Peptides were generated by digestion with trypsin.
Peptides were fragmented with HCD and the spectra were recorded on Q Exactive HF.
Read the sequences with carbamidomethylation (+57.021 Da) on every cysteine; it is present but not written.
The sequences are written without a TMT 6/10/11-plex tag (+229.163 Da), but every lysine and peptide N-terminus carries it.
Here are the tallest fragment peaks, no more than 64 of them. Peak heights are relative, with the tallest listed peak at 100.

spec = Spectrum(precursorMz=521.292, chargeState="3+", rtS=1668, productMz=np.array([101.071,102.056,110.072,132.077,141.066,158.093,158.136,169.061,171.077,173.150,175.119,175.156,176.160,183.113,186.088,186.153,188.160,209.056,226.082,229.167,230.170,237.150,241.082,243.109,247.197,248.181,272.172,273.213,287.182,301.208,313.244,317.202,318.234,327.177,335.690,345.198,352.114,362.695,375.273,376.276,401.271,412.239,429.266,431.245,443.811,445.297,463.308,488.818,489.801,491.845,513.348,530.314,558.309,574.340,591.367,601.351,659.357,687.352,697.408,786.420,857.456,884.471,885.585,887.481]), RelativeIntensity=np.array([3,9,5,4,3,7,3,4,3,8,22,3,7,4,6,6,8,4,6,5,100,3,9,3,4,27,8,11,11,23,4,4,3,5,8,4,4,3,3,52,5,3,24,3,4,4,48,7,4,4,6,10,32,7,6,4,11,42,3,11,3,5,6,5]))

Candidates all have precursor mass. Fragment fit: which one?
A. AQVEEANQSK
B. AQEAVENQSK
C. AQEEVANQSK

C: AQEEVANQSK.

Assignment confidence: 99%
Assigned peaks:
376.276	y1+
463.308	y2+
591.367	y3+
301.208	b1+
429.266	b2+
558.309	b3+
687.352	b4+
786.420	b5+
857.456	b6+
445.297	y2-H2O+
574.340	y3-NH3+
287.182	y3-H2O++
412.239	b2-NH3+
273.213	a1+
401.271	a2+
530.314	a3+
659.357	a4+
158.093	int AN-CO
186.088	int AN
243.109	int NQ
101.071	imm Q
102.056	imm E
230.170	intact tag